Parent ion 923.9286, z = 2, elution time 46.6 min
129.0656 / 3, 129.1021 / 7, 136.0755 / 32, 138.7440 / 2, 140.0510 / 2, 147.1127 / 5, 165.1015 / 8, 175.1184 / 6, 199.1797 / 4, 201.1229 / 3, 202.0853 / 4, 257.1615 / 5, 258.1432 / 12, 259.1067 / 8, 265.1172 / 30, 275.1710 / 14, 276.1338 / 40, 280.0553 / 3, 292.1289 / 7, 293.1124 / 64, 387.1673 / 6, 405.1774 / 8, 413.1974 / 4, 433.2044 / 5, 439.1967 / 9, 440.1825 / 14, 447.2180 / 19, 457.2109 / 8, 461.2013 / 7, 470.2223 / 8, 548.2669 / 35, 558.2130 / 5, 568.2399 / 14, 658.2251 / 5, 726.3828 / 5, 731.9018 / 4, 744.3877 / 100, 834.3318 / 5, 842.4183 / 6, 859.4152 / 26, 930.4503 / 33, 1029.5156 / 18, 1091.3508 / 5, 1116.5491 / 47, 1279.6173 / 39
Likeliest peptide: YEFQYSVADPVTGDQK
Probability correct: 0.99
Mods: none
Formula: C83H119N19O29
Monoisotopic mass: 1845.8421 Da
Mass error: +0.3 ppm
Intensity explained: 88%
Bonds covered: 12 of 15
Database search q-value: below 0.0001
Peak assignments: {"y1-18": 129.1021, "Imm-Y": 136.0755, "y1": 147.1127, "int VT": 201.1229, "y2-18": 257.1615, "y2-17": 258.1432, "a2": 265.1172, "y2": 275.1710, "int FQ": 276.1338, "int QY": 292.1289, "b2": 293.1124, "int EFQ-18": 387.1673, "int EFQ": 405.1774, "int FQY": 439.1967, "b3": 440.1825, "y4": 447.2180, "y9-17^2+": 457.2109, "int PVTGD": 470.2223, "y5": 548.2669, "b4": 568.2399, "y7-18": 726.3828, "y7": 744.3877, "y8": 859.4152, "y9": 930.4503, "y10": 1029.5156, "y11": 1116.5491, "y12": 1279.6173}

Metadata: Biological source: Diaphorina citri. The digesting enzyme was trypsin. Mass spectrometer: Q Exactive.